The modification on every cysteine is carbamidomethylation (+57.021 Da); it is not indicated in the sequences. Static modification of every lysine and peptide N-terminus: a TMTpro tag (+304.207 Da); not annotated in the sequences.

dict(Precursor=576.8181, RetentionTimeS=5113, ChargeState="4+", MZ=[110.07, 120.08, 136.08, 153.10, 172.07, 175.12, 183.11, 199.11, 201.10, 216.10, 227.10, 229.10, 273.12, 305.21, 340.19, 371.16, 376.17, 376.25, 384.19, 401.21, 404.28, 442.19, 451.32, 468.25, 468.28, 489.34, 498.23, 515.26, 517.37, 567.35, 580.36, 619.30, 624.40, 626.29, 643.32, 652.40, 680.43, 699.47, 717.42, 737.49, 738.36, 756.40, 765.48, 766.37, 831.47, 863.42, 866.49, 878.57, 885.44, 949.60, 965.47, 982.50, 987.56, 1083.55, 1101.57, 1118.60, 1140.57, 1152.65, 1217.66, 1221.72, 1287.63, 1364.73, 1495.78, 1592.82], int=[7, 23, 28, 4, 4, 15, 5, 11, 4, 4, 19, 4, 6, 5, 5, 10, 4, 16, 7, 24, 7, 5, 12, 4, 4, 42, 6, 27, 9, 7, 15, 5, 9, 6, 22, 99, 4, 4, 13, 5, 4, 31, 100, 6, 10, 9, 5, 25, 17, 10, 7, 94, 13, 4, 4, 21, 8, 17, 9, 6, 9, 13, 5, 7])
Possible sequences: {"ALYLIATNGTPELQNPER": "99%"}
Mods: only the fixed ones; Monoisotopic mass: 2303.2446 Da; Share of listed intensity explained: 71%; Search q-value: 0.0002; Taxon: Rattus norvegicus
Interpreted peaks:
136.08	imm Y
172.07	internal NG
175.12	y_1
199.11	internal TP
216.10	internal TN
227.10	internal PE
273.12	internal TNG
305.21	cleaved tag
340.19	internal PEL
376.25	b_1
384.19	y_3-NH3
401.21	y_3
468.25	internal PELQ
489.34	b_2
498.23	y_4-NH3
515.26	y_4
619.30	y_11-NH3++
624.40	a_3
626.29	y_5-NH3
643.32	y_5
652.40	b_3
737.49	a_4
756.40	y_6
765.48	b_4
878.57	b_5
885.44	y_7
949.60	b_6
965.47	y_8-NH3
982.50	y_8
1083.55	y_9
1140.57	y_10
1221.72	b_9

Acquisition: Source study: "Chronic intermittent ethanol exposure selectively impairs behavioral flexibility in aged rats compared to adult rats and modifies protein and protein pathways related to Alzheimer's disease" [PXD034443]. The analysed material came from Rattus norvegicus. Conditions of this sample: material: hippocampus; time: young adult (8 weeks old at start); tmt mix: ethanol gavage and water gavage rats; fraction: 11. The sample was digested using trypsin. Recorded on Q Exactive HF.